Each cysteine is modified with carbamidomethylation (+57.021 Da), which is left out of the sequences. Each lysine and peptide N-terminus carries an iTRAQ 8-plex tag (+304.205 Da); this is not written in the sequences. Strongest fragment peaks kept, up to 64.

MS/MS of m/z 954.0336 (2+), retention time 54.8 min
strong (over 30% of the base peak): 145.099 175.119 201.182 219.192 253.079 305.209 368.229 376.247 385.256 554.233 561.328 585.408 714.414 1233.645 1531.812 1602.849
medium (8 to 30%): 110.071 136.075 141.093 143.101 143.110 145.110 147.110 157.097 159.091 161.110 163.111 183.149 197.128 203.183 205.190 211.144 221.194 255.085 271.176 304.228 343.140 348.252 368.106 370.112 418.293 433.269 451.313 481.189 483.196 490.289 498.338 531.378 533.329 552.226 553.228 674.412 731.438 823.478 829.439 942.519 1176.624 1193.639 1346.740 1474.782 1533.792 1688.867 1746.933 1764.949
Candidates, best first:
1. AGGAIGSFLDESLPIR, 99%
Mods: only the fixed ones; Monoisotopic mass: 1906.0467 Da; Error: +3.1 ppm; Intensity explained: 40%; Bond coverage: 12 of 15; Source protein: Putative huntingtin (C7M84_017139, A0A3R7NRP9); Species: Penaeus vannamei; Precursor neutral mass: 1906.053 Da; Residues whose order the peaks leave open: S7-F8, E11-S12, P14-I15
Ions assigned: 175.119 -> y1 | 385.256 -> y3 | 498.338 -> y4 | 714.414 -> y6 | 829.439 -> y7 | 942.519 -> y8 | 1176.624 -> y10 | 1233.645 -> y11 | 1346.740 -> y12 | 1474.782 -> y14 | 1531.812 -> y15 | 376.247 -> b1 | 433.269 -> b2 | 490.289 -> b3 | 561.328 -> b4 | 674.412 -> b5 | 731.438 -> b6 | 1193.639 -> b10 | 271.176 -> y2-NH3 | 368.229 -> y3-NH3 | 348.252 -> a1 | 533.329 -> a4

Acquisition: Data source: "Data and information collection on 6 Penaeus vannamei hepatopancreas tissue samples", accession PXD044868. Source species: Penaeus vannamei. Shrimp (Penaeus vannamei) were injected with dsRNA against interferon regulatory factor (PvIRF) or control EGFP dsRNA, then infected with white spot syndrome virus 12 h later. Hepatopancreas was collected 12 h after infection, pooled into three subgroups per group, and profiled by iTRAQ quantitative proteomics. Sample conditions: material: hepatopancreas; treatment: white spot syndrome virus infection; time: 12 h post infection. The proteins had been digested by trypsin. Recorded on Q Exactive HF.